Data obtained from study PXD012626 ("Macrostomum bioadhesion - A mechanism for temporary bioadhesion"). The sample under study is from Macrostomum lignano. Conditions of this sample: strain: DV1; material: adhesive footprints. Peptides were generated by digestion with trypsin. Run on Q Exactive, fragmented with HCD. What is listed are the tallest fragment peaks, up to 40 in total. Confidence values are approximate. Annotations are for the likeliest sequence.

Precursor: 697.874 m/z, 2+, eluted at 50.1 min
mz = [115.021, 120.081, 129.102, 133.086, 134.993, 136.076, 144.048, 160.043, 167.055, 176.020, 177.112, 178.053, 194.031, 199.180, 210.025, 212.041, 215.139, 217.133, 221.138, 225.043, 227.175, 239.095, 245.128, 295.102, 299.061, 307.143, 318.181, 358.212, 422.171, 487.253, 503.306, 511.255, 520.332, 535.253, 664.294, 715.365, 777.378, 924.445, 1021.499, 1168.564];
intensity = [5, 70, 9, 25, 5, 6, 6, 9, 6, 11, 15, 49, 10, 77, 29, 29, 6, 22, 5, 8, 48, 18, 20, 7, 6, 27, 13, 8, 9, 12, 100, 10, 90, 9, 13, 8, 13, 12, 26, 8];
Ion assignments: {"immonium F": 120.081, "y1-H2O": 129.102, "a2": 199.180, "b2": 227.175, "y2": 307.143, "internal-IFP": 358.212, "y3": 422.171, "internal-PFLE": 487.253, "y8++": 511.255, "y4": 535.253, "y5": 664.294, "internal-PFLEID": 715.365, "y6": 777.378, "y7": 924.445, "y8": 1021.499, "y9": 1168.564}
What it could be:
1. LIFPFLEIDC(cam)K 0.99
Monoisotopic mass: 1393.7316 Da
Measured neutral mass: 1393.733 Da